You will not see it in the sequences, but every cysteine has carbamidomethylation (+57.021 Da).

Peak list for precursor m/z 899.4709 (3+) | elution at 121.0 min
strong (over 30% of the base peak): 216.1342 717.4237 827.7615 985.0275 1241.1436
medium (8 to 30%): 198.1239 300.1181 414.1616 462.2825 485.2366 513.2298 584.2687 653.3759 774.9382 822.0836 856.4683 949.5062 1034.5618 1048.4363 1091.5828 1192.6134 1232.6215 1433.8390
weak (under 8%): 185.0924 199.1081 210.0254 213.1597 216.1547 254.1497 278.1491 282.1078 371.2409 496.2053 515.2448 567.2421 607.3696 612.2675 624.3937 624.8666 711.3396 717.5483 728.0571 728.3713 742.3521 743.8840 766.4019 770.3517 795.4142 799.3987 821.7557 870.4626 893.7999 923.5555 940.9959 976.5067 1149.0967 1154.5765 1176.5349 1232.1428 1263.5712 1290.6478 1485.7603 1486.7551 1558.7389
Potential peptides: {"SKPSDNVAWYDKGPVEWLPRPVR": "99%"}
Measured neutral mass: 2695.391 Da
Peak annotations:
- 185.0924: int PS
- 198.1239: b2-18
- 199.1081: b2-17
- 216.1342: b2
- 254.1497: int GPV
- 282.1078: int PSD-18
- 300.1181: int PSD
- 371.2409: y3
- 414.1616: int PSDN
- 462.2825: y7^2+
- 513.2298: int PSDNV
- 515.2448: b5
- 584.2687: int PSDNVA
- 607.3696: y5-17
- 612.2675: b6-17
- 624.3937: y5
- 624.8666: y10^2+
- 653.3759: y11^2+
- 717.4237: y12^2+
- 774.9382: y13^2+
- 795.4142: y20^3+
- 799.3987: b8
- 827.7615: y21^3+
- 856.4683: y14^2+
- 870.4626: y22^3+
- 893.7999: prec-17^3+
- 923.5555: y7
- 940.9959: y15-17^2+
- 949.5062: y15^2+
- 976.5067: y16-17^2+
- 985.0275: y16^2+
- 1034.5618: y17^2+
- 1091.5828: y18^2+
- 1149.0967: y19^2+
- 1154.5765: b20-18^2+
- 1192.6134: y20^2+
- 1232.1428: y21-18^2+
- 1232.6215: y21-17^2+
- 1241.1436: y21^2+
- 1263.5712: b11
- 1433.8390: y12

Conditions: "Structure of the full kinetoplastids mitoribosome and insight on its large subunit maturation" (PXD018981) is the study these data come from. The study covers Leishmania tarentolae and Trypanosoma cruzi cruzi. Enzyme: trypsin. Measured on Q Exactive (HCD).